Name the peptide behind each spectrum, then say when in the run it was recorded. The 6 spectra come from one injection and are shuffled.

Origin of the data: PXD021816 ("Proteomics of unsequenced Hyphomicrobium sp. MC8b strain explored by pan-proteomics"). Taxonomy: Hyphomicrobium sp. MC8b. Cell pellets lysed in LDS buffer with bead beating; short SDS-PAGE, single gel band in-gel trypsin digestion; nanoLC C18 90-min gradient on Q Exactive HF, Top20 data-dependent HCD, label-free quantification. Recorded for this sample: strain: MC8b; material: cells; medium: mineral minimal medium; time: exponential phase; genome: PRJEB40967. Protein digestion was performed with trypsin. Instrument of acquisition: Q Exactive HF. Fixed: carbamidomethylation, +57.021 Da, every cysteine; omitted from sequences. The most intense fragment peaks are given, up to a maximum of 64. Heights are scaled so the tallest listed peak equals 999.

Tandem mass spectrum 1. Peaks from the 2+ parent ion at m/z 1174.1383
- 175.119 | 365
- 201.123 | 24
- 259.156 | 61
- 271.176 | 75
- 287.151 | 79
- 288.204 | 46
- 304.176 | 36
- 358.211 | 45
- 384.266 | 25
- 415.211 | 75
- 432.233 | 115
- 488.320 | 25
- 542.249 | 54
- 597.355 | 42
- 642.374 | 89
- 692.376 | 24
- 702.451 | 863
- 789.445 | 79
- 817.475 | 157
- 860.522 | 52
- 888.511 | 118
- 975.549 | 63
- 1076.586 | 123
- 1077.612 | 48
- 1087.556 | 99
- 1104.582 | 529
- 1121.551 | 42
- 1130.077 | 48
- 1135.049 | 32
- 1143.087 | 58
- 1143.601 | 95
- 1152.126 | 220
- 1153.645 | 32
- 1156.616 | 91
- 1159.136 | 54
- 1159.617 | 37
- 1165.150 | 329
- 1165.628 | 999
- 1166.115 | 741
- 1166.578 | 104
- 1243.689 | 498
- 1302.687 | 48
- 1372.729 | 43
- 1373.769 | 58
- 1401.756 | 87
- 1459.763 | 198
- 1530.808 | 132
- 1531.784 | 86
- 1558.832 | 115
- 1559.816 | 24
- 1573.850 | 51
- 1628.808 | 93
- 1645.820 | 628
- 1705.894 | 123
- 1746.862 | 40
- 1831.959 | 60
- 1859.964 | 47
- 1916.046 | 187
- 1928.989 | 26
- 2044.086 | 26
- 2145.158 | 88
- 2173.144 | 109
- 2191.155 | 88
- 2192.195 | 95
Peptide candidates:
1. RFQPIFVSEPTVEDTISILR	99%
Peak labels:
- 175.119 | 365 y1
- 201.123 | 24 int TV
- 259.156 | 61 n/a
- 271.176 | 75 y2-NH3
- 287.151 | 79 b2-NH3
- 288.204 | 46 y2
- 304.176 | 36 b2
- 358.211 | 45 int PIF
- 384.266 | 25 y3-NH3
- 415.211 | 75 b3-NH3
- 432.233 | 115 b3
- 488.320 | 25 y4
- 542.249 | 54 int PTVED
- 597.355 | 42 n/a
- 642.374 | 89 b5
- 692.376 | 24 b12-H2O(2+)
- 702.451 | 863 y6
- 789.445 | 79 b6
- 817.475 | 157 y7
- 860.522 | 52 n/a
- 888.511 | 118 b7
- 975.549 | 63 b8
- 1076.586 | 123 a9
- 1077.612 | 48 n/a
- 1087.556 | 99 b9-NH3
- 1104.582 | 529 b9
- 1121.551 | 42 n/a
- 1130.077 | 48 n/a
- 1135.049 | 32 n/a
- 1143.087 | 58 n/a
- 1143.601 | 95 n/a
- 1152.126 | 220 n/a
- 1153.645 | 32 n/a
- 1156.616 | 91 n/a
- 1159.136 | 54 n/a
- 1159.617 | 37 n/a
- 1165.150 | 329 p-H2O(2+)
- 1165.628 | 999 p-NH3(2+)
- 1166.115 | 741 n/a
- 1166.578 | 104 n/a
- 1243.689 | 498 y11
- 1302.687 | 48 b11
- 1372.729 | 43 y12
- 1373.769 | 58 n/a
- 1401.756 | 87 b12
- 1459.763 | 198 y13
- 1530.808 | 132 b13
- 1531.784 | 86 n/a
- 1558.832 | 115 y14
- 1559.816 | 24 n/a
- 1573.850 | 51 n/a
- 1628.808 | 93 b14-NH3
- 1645.820 | 628 b14
- 1705.894 | 123 y15
- 1746.862 | 40 b15
- 1831.959 | 60 a16
- 1859.964 | 47 b16
- 1916.046 | 187 y17
- 1928.989 | 26 b17-H2O
- 2044.086 | 26 y18
- 2145.158 | 88 a19
- 2173.144 | 109 b19
- 2191.155 | 88 y19
- 2192.195 | 95 n/a
Elution time: 81.0 minutes

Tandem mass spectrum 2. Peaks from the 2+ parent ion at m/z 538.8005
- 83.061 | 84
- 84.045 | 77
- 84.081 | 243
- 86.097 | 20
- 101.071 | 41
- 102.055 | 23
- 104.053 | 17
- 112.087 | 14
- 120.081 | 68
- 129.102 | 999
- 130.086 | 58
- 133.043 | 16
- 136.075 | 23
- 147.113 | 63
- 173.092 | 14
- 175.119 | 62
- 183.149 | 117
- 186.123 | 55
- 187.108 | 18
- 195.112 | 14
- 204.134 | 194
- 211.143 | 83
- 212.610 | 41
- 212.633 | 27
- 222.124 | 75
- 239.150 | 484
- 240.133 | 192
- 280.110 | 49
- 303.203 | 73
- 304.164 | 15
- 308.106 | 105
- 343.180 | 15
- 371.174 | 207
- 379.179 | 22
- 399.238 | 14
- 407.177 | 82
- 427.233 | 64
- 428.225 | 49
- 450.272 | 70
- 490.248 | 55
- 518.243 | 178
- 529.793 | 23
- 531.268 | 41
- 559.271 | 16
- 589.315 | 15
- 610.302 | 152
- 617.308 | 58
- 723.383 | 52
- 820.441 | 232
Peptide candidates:
1. QKPICFVGK	99%
Peak labels:
- 83.061 | 84 n/a
- 84.045 | 77 immonium Q-NH3
- 84.081 | 243 immonium K-NH3
- 86.097 | 20 immonium L/I
- 101.071 | 41 a1
- 102.055 | 23 n/a
- 104.053 | 17 n/a
- 112.087 | 14 n/a
- 120.081 | 68 immonium F
- 129.102 | 999 y1-H2O
- 130.086 | 58 y1-NH3
- 133.043 | 16 immonium C(cam)
- 136.075 | 23 n/a
- 147.113 | 63 y1
- 173.092 | 14 n/a
- 175.119 | 62 n/a
- 183.149 | 117 n/a
- 186.123 | 55 y2-H2O
- 187.108 | 18 y2-NH3
- 195.112 | 14 n/a
- 204.134 | 194 y2
- 211.143 | 83 n/a
- 212.610 | 41 n/a
- 212.633 | 27 n/a
- 222.124 | 75 n/a
- 239.150 | 484 b2-H2O
- 240.133 | 192 b2-NH3
- 280.110 | 49 n/a
- 303.203 | 73 y3
- 304.164 | 15 int FVG
- 308.106 | 105 n/a
- 343.180 | 15 n/a
- 371.174 | 207 int PIC
- 379.179 | 22 n/a
- 399.238 | 14 n/a
- 407.177 | 82 int CFV
- 427.233 | 64 n/a
- 428.225 | 49 n/a
- 450.272 | 70 y4
- 490.248 | 55 n/a
- 518.243 | 178 int PICF
- 529.793 | 23 p-H2O(2+)
- 531.268 | 41 n/a
- 559.271 | 16 n/a
- 589.315 | 15 n/a
- 610.302 | 152 y5
- 617.308 | 58 int PICFV
- 723.383 | 52 y6
- 820.441 | 232 y7
Elution time: 23.6 minutes

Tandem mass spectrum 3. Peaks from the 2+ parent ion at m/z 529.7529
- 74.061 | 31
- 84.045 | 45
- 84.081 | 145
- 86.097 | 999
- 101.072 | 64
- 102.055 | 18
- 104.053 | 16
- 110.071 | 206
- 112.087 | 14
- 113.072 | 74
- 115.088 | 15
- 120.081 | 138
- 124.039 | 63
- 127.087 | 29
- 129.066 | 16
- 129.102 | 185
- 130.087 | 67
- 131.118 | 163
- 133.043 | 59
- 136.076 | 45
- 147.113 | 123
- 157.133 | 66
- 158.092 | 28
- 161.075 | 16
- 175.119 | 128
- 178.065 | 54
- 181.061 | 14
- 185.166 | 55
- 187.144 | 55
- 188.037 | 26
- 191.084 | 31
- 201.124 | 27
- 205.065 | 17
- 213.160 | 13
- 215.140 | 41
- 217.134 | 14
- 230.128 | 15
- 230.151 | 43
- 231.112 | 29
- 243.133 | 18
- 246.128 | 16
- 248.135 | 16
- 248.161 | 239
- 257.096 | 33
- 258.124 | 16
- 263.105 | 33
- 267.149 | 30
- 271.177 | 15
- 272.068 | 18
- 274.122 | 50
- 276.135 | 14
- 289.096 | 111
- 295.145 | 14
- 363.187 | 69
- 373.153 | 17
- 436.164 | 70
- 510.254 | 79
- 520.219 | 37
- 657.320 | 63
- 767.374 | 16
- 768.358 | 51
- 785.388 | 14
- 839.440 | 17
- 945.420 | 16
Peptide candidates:
1. ICQFFDTK	99%
Peak labels:
- 74.061 | 31 immonium T
- 84.045 | 45 immonium Q-NH3
- 84.081 | 145 immonium K-NH3
- 86.097 | 999 immonium L/I
- 101.072 | 64 immonium Q
- 102.055 | 18 n/a
- 104.053 | 16 n/a
- 110.071 | 206 n/a
- 112.087 | 14 n/a
- 113.072 | 74 n/a
- 115.088 | 15 n/a
- 120.081 | 138 immonium F
- 124.039 | 63 n/a
- 127.087 | 29 n/a
- 129.066 | 16 n/a
- 129.102 | 185 y1-H2O
- 130.087 | 67 y1-NH3
- 131.118 | 163 n/a
- 133.043 | 59 immonium C(cam)
- 136.076 | 45 n/a
- 147.113 | 123 y1
- 157.133 | 66 n/a
- 158.092 | 28 n/a
- 161.075 | 16 n/a
- 175.119 | 128 n/a
- 178.065 | 54 n/a
- 181.061 | 14 n/a
- 185.166 | 55 n/a
- 187.144 | 55 n/a
- 188.037 | 26 n/a
- 191.084 | 31 n/a
- 201.124 | 27 n/a
- 205.065 | 17 n/a
- 213.160 | 13 n/a
- 215.140 | 41 n/a
- 217.134 | 14 n/a
- 230.128 | 15 n/a
- 230.151 | 43 y2-H2O
- 231.112 | 29 n/a
- 243.133 | 18 n/a
- 246.128 | 16 a2
- 248.135 | 16 n/a
- 248.161 | 239 y2
- 257.096 | 33 n/a
- 258.124 | 16 n/a
- 263.105 | 33 int FD
- 267.149 | 30 int FF-CO
- 271.177 | 15 n/a
- 272.068 | 18 n/a
- 274.122 | 50 b2
- 276.135 | 14 int QF
- 289.096 | 111 int CQ
- 295.145 | 14 int FF
- 363.187 | 69 y3
- 373.153 | 17 n/a
- 436.164 | 70 int CQF
- 510.254 | 79 y4
- 520.219 | 37 n/a
- 657.320 | 63 y5
- 767.374 | 16 y6-H2O
- 768.358 | 51 y6-NH3
- 785.388 | 14 y6
- 839.440 | 17 n/a
- 945.420 | 16 y7
Elution time: 47.3 minutes

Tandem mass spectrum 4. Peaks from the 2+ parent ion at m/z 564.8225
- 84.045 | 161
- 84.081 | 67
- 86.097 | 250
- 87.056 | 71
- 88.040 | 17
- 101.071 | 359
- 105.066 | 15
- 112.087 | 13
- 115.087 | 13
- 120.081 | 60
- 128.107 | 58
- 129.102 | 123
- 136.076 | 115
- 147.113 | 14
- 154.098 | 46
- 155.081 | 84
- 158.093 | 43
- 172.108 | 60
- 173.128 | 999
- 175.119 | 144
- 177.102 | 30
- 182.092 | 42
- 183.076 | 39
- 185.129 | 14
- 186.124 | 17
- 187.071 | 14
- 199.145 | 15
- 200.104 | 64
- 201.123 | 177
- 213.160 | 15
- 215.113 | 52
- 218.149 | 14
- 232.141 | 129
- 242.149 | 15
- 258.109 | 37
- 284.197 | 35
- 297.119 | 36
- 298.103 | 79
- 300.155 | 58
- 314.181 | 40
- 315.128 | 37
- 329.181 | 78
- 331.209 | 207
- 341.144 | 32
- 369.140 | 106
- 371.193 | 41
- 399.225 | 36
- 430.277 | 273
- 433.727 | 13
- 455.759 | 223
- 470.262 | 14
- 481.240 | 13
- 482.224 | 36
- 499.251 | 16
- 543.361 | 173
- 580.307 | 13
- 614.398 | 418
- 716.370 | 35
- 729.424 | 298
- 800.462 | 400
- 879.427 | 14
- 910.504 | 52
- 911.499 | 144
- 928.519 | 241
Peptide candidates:
1. SIQADALVVGR	99%
Peak labels:
- 84.045 | 161 immonium Q-NH3
- 84.081 | 67 n/a
- 86.097 | 250 immonium L/I
- 87.056 | 71 n/a
- 88.040 | 17 immonium D
- 101.071 | 359 immonium Q
- 105.066 | 15 n/a
- 112.087 | 13 immonium R-NH3
- 115.087 | 13 n/a
- 120.081 | 60 n/a
- 128.107 | 58 n/a
- 129.102 | 123 n/a
- 136.076 | 115 n/a
- 147.113 | 14 n/a
- 154.098 | 46 n/a
- 155.081 | 84 n/a
- 158.093 | 43 y1-NH3
- 172.108 | 60 int QA-CO
- 173.128 | 999 a2
- 175.119 | 144 y1
- 177.102 | 30 n/a
- 182.092 | 42 n/a
- 183.076 | 39 n/a
- 185.129 | 14 int AL
- 186.124 | 17 n/a
- 187.071 | 14 int AD
- 199.145 | 15 int VV
- 200.104 | 64 int QA
- 201.123 | 177 b2
- 213.160 | 15 int LV
- 215.113 | 52 y2-NH3
- 218.149 | 14 n/a
- 232.141 | 129 y2
- 242.149 | 15 int IQ
- 258.109 | 37 int ADA
- 284.197 | 35 int ALV
- 297.119 | 36 n/a
- 298.103 | 79 n/a
- 300.155 | 58 int DAL
- 314.181 | 40 y3-NH3
- 315.128 | 37 int QAD
- 329.181 | 78 b3
- 331.209 | 207 y3
- 341.144 | 32 n/a
- 369.140 | 106 n/a
- 371.193 | 41 int ADAL
- 399.225 | 36 int DALV
- 430.277 | 273 y4
- 433.727 | 13 n/a
- 455.759 | 223 y9-H2O(2+)
- 470.262 | 14 n/a
- 481.240 | 13 n/a
- 482.224 | 36 n/a
- 499.251 | 16 n/a
- 543.361 | 173 y5
- 580.307 | 13 n/a
- 614.398 | 418 y6
- 716.370 | 35 n/a
- 729.424 | 298 y7
- 800.462 | 400 y8
- 879.427 | 14 n/a
- 910.504 | 52 y9-H2O
- 911.499 | 144 y9-NH3
- 928.519 | 241 y9
Elution time: 49.0 minutes

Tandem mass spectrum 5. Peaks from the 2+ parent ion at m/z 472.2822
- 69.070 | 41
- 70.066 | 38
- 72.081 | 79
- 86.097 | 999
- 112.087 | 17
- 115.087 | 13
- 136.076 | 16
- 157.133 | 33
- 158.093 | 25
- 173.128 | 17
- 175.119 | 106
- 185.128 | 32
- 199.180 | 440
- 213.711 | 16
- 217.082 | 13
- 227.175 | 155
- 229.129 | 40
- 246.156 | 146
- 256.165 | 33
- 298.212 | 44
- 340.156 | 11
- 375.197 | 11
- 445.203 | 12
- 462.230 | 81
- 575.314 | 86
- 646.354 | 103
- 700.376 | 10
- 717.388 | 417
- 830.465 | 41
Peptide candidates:
1. IIAAISEAR	99%
Peak labels:
- 69.070 | 41 n/a
- 70.066 | 38 n/a
- 72.081 | 79 n/a
- 86.097 | 999 immonium L/I
- 112.087 | 17 immonium R-NH3
- 115.087 | 13 n/a
- 136.076 | 16 n/a
- 157.133 | 33 int IA-CO
- 158.093 | 25 y1-NH3
- 173.128 | 17 n/a
- 175.119 | 106 y1
- 185.128 | 32 int IA
- 199.180 | 440 a2
- 213.711 | 16 n/a
- 217.082 | 13 int SE
- 227.175 | 155 b2
- 229.129 | 40 y2-NH3
- 246.156 | 146 y2
- 256.165 | 33 int IAA
- 298.212 | 44 b3
- 340.156 | 11 n/a
- 375.197 | 11 y3
- 445.203 | 12 y4-NH3
- 462.230 | 81 y4
- 575.314 | 86 y5
- 646.354 | 103 y6
- 700.376 | 10 n/a
- 717.388 | 417 y7
- 830.465 | 41 y8
Elution time: 35.8 minutes

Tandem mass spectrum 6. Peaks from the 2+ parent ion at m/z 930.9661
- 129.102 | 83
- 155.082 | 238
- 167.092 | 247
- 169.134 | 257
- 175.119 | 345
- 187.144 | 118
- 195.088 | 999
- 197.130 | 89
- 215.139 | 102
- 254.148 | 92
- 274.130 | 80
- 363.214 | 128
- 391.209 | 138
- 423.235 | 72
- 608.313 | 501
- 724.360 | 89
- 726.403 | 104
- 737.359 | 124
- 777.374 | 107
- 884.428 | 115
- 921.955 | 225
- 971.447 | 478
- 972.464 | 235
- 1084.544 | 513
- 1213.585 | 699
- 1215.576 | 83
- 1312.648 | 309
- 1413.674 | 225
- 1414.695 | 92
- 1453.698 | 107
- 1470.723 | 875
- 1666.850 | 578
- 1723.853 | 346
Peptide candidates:
1. HGPVGTVELSFEGQFTR	99%
Peak labels:
- 129.102 | 83 n/a
- 155.082 | 238 int GP
- 167.092 | 247 a2
- 169.134 | 257 int PV-CO
- 175.119 | 345 y1
- 187.144 | 118 n/a
- 195.088 | 999 b2
- 197.130 | 89 int PV
- 215.139 | 102 n/a
- 254.148 | 92 int GPV
- 274.130 | 80 b3-H2O
- 363.214 | 128 a4
- 391.209 | 138 b4
- 423.235 | 72 y3
- 608.313 | 501 y5
- 724.360 | 89 n/a
- 726.403 | 104 n/a
- 737.359 | 124 y6
- 777.374 | 107 n/a
- 884.428 | 115 y7
- 921.955 | 225 p-H2O(2+)
- 971.447 | 478 y8
- 972.464 | 235 n/a
- 1084.544 | 513 y9
- 1213.585 | 699 y10
- 1215.576 | 83 n/a
- 1312.648 | 309 y11
- 1413.674 | 225 n/a
- 1414.695 | 92 n/a
- 1453.698 | 107 y13-NH3
- 1470.723 | 875 y13
- 1666.850 | 578 y15
- 1723.853 | 346 y16
Elution time: 61.7 minutes